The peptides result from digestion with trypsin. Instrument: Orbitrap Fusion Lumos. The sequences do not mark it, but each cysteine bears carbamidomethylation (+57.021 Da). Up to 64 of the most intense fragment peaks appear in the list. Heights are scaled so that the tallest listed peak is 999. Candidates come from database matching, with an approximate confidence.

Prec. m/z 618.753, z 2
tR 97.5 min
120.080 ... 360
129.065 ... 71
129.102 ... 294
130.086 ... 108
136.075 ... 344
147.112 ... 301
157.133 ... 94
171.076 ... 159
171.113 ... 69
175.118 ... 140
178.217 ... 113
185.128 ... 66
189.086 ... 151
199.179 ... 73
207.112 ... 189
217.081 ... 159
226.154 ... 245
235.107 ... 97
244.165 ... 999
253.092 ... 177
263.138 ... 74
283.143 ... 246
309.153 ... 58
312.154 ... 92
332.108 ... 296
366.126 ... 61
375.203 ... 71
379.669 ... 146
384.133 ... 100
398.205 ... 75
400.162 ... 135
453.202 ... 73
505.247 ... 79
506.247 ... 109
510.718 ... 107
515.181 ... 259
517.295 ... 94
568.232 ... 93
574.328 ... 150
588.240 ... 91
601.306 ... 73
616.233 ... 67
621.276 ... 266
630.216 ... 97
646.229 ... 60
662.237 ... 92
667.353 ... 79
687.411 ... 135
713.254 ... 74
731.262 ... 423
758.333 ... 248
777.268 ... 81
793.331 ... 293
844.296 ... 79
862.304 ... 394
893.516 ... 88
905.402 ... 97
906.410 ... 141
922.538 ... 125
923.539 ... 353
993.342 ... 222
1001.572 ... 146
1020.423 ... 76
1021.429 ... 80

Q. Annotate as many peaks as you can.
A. 120.080 imm F, 129.102 y1-H2O, 130.086 y1-NH3, 147.112 y1, 189.086 a2, 217.081 b2, 226.154 y2-H2O, 244.165 y2, 253.092 internal-HD, 332.108 b3, 375.203 y3, 379.669 y6++, 384.133 internal-HDM, 400.162 internal-DFH, 453.202 y7++, 506.247 y4, 510.718 y8++, 568.232 y9++, 588.240 a5, 616.233 b5, 621.276 y5, 713.254 b6-H2O, 731.262 b6, 758.333 y6, 844.296 b7-H2O, 862.304 b7, 905.402 y7, 993.342 b8, 1020.423 y8, 1021.429 y8 iso1

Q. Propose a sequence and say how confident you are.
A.
- TDDFHDMMPK (0.99)